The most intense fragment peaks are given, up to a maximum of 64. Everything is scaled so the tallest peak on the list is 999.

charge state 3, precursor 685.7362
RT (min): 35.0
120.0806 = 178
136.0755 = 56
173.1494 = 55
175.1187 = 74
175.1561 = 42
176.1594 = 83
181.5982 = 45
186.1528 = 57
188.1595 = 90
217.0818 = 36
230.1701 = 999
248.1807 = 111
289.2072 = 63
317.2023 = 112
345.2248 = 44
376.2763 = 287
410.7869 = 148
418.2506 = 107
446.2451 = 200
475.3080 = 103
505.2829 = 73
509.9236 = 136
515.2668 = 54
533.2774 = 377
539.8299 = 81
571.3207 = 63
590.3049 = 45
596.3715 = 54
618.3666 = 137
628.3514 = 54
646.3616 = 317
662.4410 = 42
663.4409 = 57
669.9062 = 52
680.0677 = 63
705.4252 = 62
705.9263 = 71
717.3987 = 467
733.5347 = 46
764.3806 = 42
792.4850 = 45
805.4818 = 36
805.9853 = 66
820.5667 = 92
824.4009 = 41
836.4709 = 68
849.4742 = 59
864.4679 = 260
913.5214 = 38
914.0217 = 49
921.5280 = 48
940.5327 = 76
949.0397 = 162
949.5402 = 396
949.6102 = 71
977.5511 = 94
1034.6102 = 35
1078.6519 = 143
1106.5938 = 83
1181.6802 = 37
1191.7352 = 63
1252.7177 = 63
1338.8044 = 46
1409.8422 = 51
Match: [TMT6plex]-SESIAFIEESK[TMT6plex]K[TMT6plex]
Probability correct: 0.99
Other possibilities: n/a
Monoisotopic mass: 2054.1868 Da
Precursor mass error: -0.0 ppm
Bond coverage: 11 of 11
Stretches of unproven order: none
Matched peaks: {"120.08": "immonium F", "217.08": "ES internal", "230.17": "whole tag", "289.21": "a1+", "317.20": "b1+", "376.28": "y1+", "410.79": "y3++", "418.25": "a2+", "446.25": "b2+", "475.31": "y4++", "505.28": "a3+", "515.27": "b3-H2O+", "533.28": "b3+", "539.83": "y5++", "596.37": "y6++", "618.37": "a4+", "628.35": "b4-H2O+", "646.36": "b4+", "669.91": "y7++", "680.07": "prec-NH3+++", "705.43": "y8++", "705.93": "y8++ isotope", "717.40": "b5+", "733.53": "y2+", "805.48": "y10++", "805.99": "y10++ isotope", "820.57": "y3+", "836.47": "a6+", "864.47": "b6+", "949.61": "y4+", "977.55": "b7+", "1078.65": "y5+", "1106.59": "b8+", "1191.74": "y6+", "1338.80": "y7+", "1409.84": "y8+"}

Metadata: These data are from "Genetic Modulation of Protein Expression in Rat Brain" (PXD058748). The sample analysed here came from Rattus norvegicus. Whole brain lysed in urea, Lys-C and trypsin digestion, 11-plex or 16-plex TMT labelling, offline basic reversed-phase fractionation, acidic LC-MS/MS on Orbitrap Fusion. Recorded for this sample: material: whole brain. Proteins were subjected to digestion with trypsin. For these measurements the instrument was Orbitrap Fusion and fragmentation was done by HCD.